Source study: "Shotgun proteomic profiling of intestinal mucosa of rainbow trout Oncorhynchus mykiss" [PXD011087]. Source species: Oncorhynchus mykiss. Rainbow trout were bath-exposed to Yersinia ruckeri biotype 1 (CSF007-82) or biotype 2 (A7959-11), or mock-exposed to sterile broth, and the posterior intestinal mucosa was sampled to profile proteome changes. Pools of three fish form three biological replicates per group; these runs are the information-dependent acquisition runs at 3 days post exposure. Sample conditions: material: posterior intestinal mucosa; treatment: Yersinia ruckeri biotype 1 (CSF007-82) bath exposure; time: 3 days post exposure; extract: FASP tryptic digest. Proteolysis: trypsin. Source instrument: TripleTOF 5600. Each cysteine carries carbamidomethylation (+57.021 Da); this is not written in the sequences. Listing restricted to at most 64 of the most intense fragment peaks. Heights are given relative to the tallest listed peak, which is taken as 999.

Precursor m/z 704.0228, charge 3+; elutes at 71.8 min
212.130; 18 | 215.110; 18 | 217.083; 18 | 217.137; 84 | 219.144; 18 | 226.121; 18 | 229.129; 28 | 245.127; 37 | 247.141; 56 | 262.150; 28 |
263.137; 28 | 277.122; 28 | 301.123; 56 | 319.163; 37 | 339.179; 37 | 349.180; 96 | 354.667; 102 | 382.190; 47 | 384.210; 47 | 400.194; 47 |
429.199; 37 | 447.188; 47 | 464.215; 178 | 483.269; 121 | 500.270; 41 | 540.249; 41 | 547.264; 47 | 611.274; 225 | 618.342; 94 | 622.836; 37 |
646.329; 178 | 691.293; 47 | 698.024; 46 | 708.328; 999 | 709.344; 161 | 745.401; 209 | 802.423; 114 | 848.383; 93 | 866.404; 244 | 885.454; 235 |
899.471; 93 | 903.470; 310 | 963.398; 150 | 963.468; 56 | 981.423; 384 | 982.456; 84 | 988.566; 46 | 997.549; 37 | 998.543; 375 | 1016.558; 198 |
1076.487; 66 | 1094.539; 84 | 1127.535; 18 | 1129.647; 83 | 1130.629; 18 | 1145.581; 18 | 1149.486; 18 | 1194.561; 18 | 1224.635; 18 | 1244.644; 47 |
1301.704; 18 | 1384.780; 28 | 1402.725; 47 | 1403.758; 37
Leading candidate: VFVHYVGTLLDGTPFDSSR [almost certain]
Formula: C97H144N24O29
Theoretical neutral mass: 2109.0531 Da
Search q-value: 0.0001
Order taken from the database: V1-F2, V3-H4, S18-R19
Ions assigned:
y2	262.15
y3	349.18
y4	464.22
y5	611.27
y6	708.33
y6^2	354.67
y8	866.40
y9	981.42
b2	247.14
b4	483.27
b5	646.33
b6	745.40
b7	802.42
b8	903.47
b9	1016.56
b10	1129.65
b11	1244.64
b11^2	622.84
b12	1301.70
b13	1402.73
y2-17	245.13
y4-17	447.19
y6-17	691.29
y8-18	848.38
y9-18	963.40
y10-18	1076.49
b2-18	229.13
b8-18	885.45
b9-18	998.54
p-18^3	698.02
internal YV	263.14
internal VHY	400.19
internal FVHY	547.26